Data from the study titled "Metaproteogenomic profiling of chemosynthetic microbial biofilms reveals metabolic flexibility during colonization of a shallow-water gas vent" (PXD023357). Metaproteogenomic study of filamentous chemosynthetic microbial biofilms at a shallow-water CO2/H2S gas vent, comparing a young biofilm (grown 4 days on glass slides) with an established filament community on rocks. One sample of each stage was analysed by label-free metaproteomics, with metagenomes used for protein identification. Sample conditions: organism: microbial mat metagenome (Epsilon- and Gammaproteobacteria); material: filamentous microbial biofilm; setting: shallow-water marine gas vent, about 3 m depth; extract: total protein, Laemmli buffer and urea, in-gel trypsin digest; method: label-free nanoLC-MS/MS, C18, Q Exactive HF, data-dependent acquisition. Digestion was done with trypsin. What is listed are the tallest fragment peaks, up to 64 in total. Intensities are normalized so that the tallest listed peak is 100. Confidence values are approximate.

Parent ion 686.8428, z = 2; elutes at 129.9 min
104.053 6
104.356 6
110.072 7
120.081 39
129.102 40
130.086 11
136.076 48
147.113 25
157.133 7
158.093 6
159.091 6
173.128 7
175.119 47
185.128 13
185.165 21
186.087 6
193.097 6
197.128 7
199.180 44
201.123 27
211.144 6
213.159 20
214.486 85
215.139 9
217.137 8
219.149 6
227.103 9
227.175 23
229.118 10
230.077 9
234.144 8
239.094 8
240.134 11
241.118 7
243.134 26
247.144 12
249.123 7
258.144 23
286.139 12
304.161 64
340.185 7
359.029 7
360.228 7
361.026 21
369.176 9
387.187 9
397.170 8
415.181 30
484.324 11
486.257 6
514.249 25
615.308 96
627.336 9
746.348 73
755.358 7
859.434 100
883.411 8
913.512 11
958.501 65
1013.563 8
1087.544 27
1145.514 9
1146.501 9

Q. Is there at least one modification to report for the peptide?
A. Reportable modification: yes; deamidation on N1.

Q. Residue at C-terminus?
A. That is arginine (R).

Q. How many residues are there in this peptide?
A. The peptide has 12 residues.

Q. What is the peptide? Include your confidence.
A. N[Deamidated]GLEVLMPVDER
Confidence: confident, 98%

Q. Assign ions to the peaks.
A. {"104.053": "imm. M", "158.093": "y1-NH3", "175.119": "y1", "185.165": "int VL-CO", "197.128": "int PV", "201.123": "int EV-CO", "213.159": "int VL", "215.139": "int LE-CO", "229.118": "int EV", "243.134": "int LE", "258.144": "a3", "286.139": "b3", "304.161": "y2", "387.187": "a4", "397.170": "b4-H2O", "415.181": "b4", "486.257": "a5", "514.249": "b5", "615.308": "y5", "627.336": "b6", "746.348": "y6", "859.434": "y7", "958.501": "y8", "1087.544": "y9"}

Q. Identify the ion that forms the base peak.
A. That's y7 at m/z 859.434, in other words the last 7 residues (LMPVDER), charge 1+.